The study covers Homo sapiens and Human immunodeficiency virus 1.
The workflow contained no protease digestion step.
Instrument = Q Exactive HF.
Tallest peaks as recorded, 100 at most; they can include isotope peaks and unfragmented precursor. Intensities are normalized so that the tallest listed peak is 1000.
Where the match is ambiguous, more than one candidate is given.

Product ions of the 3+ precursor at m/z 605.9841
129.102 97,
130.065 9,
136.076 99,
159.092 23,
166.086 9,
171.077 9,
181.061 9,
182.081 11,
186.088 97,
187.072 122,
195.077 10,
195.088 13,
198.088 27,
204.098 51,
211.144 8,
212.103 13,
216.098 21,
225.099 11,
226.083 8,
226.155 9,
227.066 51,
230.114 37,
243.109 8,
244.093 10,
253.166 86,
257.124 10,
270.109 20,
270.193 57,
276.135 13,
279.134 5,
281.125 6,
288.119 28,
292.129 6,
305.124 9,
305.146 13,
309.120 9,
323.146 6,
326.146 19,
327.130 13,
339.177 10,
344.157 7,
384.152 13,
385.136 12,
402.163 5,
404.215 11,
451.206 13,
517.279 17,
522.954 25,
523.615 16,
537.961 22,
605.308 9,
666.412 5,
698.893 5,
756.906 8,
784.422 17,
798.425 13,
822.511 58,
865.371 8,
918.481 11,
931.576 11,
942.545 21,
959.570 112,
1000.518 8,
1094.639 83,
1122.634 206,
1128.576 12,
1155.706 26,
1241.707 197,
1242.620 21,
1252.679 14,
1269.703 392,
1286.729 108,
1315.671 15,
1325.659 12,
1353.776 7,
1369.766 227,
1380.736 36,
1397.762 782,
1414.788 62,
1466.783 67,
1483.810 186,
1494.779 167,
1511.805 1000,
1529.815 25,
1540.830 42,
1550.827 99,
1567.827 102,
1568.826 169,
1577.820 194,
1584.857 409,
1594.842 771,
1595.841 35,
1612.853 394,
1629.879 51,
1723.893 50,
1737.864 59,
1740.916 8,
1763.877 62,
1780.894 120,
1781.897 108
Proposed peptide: IRPLWRHYFQNTQG (prob. 0.99)
Modifications: none
Calculated monoisotopic mass: 1814.9329 Da
Precursor mass error: -1.3 ppm
Order taken from the database: I1-R2, P3-W5
Identified fragments: 136.076 -> Imm-Y | 159.092 -> Imm-W | 186.088 -> y2-H2O | 187.072 -> y2-NH3 | 198.088 -> internal NT-H2O | 204.098 -> y2 | 211.144 -> internal PL | 212.103 -> internal TQ-H2O | 216.098 -> internal NT | 230.114 -> internal TQ | 243.109 -> internal QN | 253.166 -> b2-NH3 | 270.193 -> b2 | 276.135 -> internal FQ | 288.119 -> y3-NH3 | 305.146 -> y3 | 326.146 -> internal QNT-H2O | 344.157 -> internal QNT | 402.163 -> y4-NH3 | 666.412 -> b5 | 822.511 -> b6 | 931.576 -> a7 | 942.545 -> b7-NH3 | 959.570 -> b7 | 1094.639 -> a8 | 1122.634 -> b8 | 1241.707 -> a9 | 1252.679 -> b9-NH3 | 1269.703 -> b9 | 1369.766 -> a10 | 1380.736 -> b10-NH3 | 1397.762 -> b10 | 1483.810 -> a11 | 1494.779 -> b11-NH3 | 1511.805 -> b11 | 1584.857 -> a12 | 1594.842 -> b12-H2O | 1595.841 -> b12-H2O M+1 | 1612.853 -> b12 | 1723.893 -> b13-NH3 | 1740.916 -> b13